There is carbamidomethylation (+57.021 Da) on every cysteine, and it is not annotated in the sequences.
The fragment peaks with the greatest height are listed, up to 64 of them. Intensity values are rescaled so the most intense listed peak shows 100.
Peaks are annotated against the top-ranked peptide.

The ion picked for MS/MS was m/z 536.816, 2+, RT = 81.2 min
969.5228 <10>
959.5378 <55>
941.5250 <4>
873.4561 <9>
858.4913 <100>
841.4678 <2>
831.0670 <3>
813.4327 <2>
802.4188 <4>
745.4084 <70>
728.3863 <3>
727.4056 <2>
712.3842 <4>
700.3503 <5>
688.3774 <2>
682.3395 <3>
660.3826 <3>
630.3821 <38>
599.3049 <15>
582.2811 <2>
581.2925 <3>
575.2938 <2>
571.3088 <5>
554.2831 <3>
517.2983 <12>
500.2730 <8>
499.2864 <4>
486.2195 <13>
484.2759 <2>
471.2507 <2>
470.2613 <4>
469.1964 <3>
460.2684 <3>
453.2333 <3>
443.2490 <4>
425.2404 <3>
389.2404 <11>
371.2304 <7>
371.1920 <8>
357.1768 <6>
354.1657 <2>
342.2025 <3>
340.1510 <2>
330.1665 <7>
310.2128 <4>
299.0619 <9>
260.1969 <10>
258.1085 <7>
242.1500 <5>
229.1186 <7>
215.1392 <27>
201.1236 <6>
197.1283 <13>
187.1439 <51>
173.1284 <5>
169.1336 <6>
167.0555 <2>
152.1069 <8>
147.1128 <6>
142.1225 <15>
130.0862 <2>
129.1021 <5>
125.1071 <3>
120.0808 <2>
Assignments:
129.1021 y1-H2O
130.0862 y1-NH3
147.1128 y1
187.1439 a2
197.1283 b2-H2O
201.1236 int LD-CO
215.1392 b2
229.1186 int LD
242.1500 int LQ
258.1085 int QE
260.1969 y2
310.2128 b3-H2O
330.1665 int TLD
342.2025 int LDL
357.1768 int DLQ
371.1920 int LQE
371.2304 y3-H2O
389.2404 y3
425.2404 b4-H2O
443.2490 b4
470.2613 int LDLQ
484.2759 int LQEL
486.2195 int DLQE
499.2864 y4-H2O
500.2730 y4-NH3
517.2983 y4
630.3821 y5
727.4056 y6-H2O
728.3863 y6-NH3
745.4084 y6
813.4327 b7
841.4678 y7-NH3
858.4913 y7
941.5250 y8-H2O
959.5378 y8
Putative peptide: LTLDLQELK (0.99)
Modifications: none | Formula: C48H85N11O16 | Share of listed intensity explained: 79% | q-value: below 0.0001

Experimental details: Sample details: organism: Cuerna striata; material: spermatostyles (pooled from several males); extract: SDS-PAGE gel slice, in-gel tryptic digest; fraction: gel slice 2. Proteolysis: trypsin. Instrument: Orbitrap Fusion Lumos.